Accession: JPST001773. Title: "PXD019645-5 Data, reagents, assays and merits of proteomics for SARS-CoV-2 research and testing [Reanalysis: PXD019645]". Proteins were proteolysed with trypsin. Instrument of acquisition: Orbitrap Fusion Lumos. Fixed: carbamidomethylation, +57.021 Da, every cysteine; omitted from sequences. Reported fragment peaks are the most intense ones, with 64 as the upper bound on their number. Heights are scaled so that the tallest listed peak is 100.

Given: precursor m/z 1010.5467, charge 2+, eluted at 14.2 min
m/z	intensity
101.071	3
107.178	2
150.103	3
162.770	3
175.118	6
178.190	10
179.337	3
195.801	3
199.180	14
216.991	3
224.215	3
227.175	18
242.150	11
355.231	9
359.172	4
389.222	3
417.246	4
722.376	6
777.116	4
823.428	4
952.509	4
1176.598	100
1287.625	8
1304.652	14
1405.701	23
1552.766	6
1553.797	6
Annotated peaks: y10 1176.598, y12 1405.701, b2 227.175, a2 199.180, y11 1304.652, internal LQ 242.150, internal LLQ 355.231, y11-NH3 1287.625, y13 1552.766, y6 722.376, y1 175.118, y3 417.246, y7 823.428, Q immonium 101.071
Ranked matches: {"LLLQFTQPQQTSFALER": "confident"}
PTMs: none | Monoisotopic mass: 2019.0789 Da | Precursor error: -0.0 ppm | Cleavages seen: 9 of 16 | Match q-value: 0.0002 | Stretches of unproven order: L3-Q4, P8-Q10, S12-A14, L15-E16